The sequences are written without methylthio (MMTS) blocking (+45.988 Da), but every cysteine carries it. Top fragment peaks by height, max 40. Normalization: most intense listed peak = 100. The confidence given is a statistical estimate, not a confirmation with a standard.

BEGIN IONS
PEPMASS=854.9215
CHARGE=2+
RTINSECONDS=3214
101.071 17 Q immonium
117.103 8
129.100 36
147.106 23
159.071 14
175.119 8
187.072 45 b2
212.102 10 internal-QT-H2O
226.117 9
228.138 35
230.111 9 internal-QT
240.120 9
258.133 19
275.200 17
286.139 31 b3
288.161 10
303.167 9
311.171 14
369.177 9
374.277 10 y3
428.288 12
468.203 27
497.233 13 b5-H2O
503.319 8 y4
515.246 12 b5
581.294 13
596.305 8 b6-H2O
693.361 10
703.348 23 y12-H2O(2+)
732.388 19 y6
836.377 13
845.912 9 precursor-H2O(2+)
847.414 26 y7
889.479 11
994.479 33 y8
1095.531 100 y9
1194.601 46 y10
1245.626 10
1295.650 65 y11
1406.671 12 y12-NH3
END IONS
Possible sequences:
- GEVQTVTFDNDEVKK (confidence 99%)
Theoretical neutral mass: 1707.8315 Da
Precursor mass error: -1.8 ppm
Share of listed intensity explained: 61%
Cleavages seen: 10 of 14
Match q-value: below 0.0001
Source protein: Collagen alpha-1(XII) chain (COL12A1, P13944)
Species: Gallus gallus

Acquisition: Sample from Gallus gallus. Conditions of this sample: strain: specific-pathogen-free White Leghorn; material: spleen; time: 4 days post-infection. The enzyme used for digestion was trypsin. The data come from Q Exactive.